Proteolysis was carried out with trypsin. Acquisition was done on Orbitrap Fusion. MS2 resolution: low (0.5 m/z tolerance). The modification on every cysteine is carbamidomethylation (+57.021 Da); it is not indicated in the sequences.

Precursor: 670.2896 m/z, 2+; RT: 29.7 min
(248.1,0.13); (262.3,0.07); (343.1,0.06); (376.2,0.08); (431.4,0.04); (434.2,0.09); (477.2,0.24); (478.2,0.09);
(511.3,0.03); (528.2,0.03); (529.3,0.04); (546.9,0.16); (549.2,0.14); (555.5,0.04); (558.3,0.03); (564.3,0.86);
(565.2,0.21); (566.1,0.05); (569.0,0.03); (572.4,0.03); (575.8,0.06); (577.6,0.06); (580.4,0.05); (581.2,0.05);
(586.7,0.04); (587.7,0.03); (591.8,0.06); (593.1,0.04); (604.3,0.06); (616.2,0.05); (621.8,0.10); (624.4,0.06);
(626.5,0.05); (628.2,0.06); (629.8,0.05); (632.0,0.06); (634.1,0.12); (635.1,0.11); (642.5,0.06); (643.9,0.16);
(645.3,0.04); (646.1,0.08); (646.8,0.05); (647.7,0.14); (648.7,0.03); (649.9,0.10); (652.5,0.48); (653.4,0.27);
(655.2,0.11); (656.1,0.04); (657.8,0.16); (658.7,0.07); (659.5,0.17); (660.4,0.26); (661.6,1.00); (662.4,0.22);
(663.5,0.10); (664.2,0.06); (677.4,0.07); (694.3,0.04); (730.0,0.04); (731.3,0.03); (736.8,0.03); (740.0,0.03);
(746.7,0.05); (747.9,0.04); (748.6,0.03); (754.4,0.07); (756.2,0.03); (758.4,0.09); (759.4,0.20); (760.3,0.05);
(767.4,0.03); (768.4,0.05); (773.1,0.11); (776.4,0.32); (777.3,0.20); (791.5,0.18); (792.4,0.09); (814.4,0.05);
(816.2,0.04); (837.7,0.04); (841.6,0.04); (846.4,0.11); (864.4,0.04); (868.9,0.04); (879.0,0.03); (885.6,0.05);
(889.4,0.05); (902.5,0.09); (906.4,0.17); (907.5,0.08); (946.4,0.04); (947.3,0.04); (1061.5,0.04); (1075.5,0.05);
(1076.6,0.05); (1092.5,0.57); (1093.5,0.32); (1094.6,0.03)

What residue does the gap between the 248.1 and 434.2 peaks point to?
Measured gap 186.1 versus residue mass 186.1: a match to tryptophan (W).

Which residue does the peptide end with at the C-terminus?
Arginine, written R.

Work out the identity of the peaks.
b2 (248.1); y2 (262.3); y3 (376.2); b3 (434.2); y4 (477.2); y4 isotope (478.2); y9(2+) (546.9); b4 (549.2); y5 (564.3); y5 isotope (565.2); b5-H2O (645.3); precursor-H2O(2+) (661.6); y6 (677.4); b6-H2O (758.4); b6-NH3 (759.4); b6-NH3 isotope (760.3); b6 (776.4); b6 isotope (777.3); y7 (791.5); y7 isotope (792.4); b7-NH3 (846.4); y8-NH3 (889.4); y8 (906.4); y8 isotope (907.5); b8-H2O (946.4); b9-NH3 (1061.5); y9-NH3 (1075.5); y9-NH3 isotope (1076.6); y9 (1092.5); y9 isotope (1093.5)

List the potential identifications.
SCWDNLSTNSR (very strong)

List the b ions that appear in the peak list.
b2, b3, b4 and b6.